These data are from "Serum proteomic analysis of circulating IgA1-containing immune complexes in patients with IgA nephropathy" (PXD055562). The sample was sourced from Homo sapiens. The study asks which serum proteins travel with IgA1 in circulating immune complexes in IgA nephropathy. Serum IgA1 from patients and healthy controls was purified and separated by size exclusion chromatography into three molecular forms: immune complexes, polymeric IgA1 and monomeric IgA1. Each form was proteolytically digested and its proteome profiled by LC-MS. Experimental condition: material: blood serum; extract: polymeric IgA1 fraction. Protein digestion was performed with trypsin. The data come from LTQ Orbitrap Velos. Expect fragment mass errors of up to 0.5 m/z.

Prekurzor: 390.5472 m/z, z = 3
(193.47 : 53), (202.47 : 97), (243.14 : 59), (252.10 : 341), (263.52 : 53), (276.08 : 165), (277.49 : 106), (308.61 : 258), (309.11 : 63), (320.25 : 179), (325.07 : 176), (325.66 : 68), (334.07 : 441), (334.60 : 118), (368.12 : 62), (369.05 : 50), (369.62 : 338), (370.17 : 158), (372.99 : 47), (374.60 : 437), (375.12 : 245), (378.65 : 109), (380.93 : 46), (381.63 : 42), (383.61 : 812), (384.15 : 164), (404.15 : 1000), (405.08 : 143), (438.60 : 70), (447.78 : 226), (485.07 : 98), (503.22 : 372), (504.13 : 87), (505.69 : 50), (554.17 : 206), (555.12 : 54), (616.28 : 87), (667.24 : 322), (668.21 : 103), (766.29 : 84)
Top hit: SYM[+15.9949]VGLVEKK, probability 0.75
Measured neutral mass: 1168.620 Da
Annotation:
y(3) 404.15
y(3)(2+) 202.47
y(4) 503.22
y(4)(2+) 252.10
y(5) 616.28
y(5)(2+) 308.61
b(5) 554.17
b(5)(2+) 277.49
b(6) 667.24
b(6)(2+) 334.07
b(7) 766.29
b(7)(2+) 383.61
b(6)-H2O(2+) 325.07
b(7)-H2O(2+) 374.60
y(3) M+1 405.08
y(4) M+1 504.13
b(5) M+1 555.12
b(6) M+1 668.21